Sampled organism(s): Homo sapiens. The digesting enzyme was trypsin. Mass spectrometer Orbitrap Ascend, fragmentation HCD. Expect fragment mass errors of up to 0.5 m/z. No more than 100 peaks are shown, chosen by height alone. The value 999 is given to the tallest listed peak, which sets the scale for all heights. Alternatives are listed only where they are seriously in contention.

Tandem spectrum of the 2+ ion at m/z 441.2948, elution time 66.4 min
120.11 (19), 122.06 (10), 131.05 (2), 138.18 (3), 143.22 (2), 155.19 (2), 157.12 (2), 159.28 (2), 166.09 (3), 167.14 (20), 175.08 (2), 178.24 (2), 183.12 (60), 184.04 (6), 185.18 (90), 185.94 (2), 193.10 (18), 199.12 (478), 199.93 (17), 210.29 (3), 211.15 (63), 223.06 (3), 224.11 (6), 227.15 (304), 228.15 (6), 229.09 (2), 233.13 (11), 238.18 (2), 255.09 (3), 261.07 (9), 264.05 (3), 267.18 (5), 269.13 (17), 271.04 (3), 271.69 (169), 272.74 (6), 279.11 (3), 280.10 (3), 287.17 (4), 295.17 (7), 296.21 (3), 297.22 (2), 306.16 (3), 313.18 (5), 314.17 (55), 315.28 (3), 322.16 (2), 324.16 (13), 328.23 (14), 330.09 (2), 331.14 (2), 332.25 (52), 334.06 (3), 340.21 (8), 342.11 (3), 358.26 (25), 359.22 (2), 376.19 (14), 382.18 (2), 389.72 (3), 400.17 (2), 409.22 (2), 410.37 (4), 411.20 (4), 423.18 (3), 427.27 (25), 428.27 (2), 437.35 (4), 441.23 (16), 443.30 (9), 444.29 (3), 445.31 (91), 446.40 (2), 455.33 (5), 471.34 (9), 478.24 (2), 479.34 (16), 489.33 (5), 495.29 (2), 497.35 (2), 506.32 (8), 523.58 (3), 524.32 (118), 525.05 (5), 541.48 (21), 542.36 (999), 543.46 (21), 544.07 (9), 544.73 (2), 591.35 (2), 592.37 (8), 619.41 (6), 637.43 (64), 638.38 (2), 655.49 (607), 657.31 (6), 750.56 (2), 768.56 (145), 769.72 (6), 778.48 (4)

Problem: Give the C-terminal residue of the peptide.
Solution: Arginine [R].

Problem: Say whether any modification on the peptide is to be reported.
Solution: Yes. Modification entry: a heavy SILAC label on R7.

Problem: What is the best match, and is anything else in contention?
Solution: LLLPLFR[Label:13C(6)15N(4)]
Probability: 95%
Lower-ranked matches: ILLPLFR[Label:13C(6)15N(4)], probability 5%

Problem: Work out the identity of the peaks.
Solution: 185.18 = y1 +R[Label:13C(6)15N(4)], 332.25 = y2 +F, 445.31 = y3 +L, 542.36 = y4 +P, 271.69 = y4^2, 655.49 = y5 +L, 768.56 = y6 +L, 227.15 = b2 +LL, 314.17 = y2-H2O, 427.27 = y3-H2O, 524.32 = y4-H2O, 637.43 = y5-H2O, 199.12 = a2, 428.27 = y3-H2O+i, 446.40 = y3+i, 543.46 = y4+i, 638.38 = y5-H2O+i, 769.72 = y6+i

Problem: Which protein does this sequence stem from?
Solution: N-terminal Xaa-Pro-Lys N-methyltransferase 1 (NTMT1, Q9BV86), residues 79 to 85; the same sequence is also encoded elsewhere (other genes: 1).